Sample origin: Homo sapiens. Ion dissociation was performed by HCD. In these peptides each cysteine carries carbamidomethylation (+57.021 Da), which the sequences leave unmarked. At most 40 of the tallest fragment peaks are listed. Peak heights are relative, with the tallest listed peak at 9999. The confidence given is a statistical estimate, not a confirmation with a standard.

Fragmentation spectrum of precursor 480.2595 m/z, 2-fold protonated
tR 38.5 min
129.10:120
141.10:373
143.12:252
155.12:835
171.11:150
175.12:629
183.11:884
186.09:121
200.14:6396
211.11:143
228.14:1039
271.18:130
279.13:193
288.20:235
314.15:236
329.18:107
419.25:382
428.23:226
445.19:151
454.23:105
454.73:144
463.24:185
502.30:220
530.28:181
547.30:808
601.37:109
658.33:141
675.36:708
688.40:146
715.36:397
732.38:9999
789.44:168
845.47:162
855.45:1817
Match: NIGQQMLR
Confidence: 0.99
Elemental formula: C39H70N14O12S
Calculated monoisotopic mass: 958.5018 Da
Matched intensity: 80%
Protein match: High affinity cationic amino acid transporter 1 (SLC7A1, P30825)
Protein's organism: Homo sapiens
Precursor neutral mass: 958.504 Da
Ion assignments: internal IG-CO at 143.12; internal IG at 171.11; y1 at 175.12; internal GQ at 186.09; a2 at 200.14; b2-NH3 at 211.11; b2 at 228.14; y2-NH3 at 271.18; y2 at 288.20; internal GQQ at 314.15; y3 at 419.25; internal GQQM at 445.19; y4-NH3 at 530.28; y4 at 547.30; y5-NH3 at 658.33; y5 at 675.36; y6-NH3 at 715.36; y6 at 732.38; y7 at 845.47